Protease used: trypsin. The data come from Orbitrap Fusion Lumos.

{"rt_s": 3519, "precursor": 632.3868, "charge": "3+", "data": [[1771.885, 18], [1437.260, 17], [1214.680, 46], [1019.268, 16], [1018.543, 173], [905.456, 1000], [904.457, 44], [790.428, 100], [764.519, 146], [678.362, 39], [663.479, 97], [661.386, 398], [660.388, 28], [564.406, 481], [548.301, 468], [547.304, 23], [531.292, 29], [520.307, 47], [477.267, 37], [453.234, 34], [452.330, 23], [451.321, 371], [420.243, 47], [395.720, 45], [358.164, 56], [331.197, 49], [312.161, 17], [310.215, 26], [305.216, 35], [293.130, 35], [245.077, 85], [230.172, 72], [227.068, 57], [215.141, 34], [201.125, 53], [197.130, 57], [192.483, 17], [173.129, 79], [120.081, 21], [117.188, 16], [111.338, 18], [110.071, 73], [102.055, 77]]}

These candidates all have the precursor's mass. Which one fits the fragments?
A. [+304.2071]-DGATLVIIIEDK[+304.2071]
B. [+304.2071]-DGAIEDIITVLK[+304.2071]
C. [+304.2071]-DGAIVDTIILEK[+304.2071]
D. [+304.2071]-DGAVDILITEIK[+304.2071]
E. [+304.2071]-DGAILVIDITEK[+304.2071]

Candidate B. b and y ions matched to peaks: 4 for A, 11 for B, 5 for C, 5 for D and 5 for E.

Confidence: near certain, 99%
Fragment matches: 451.321 -> y(1) +K[+304.2071], 564.406 -> y(2) +L, 663.479 -> y(3) +V, 764.519 -> y(4) +T, 420.243 -> b(1) +[+304.2071]-D, 477.267 -> b(2) +G, 548.301 -> b(3) +A, 661.386 -> b(4) +I, 790.428 -> b(5) +E, 905.456 -> b(6) +D, 1018.543 -> b(7) +I, 520.307 -> a(3), 173.129 -> int. TV-CO, 197.130 -> int. IT-H2O, 201.125 -> int. TV, 215.141 -> int. IT, 227.068 -> int. ED-H2O, 245.077 -> int. ED, 358.164 -> int. IED, 102.055 -> imm. E, 305.216 -> whole tag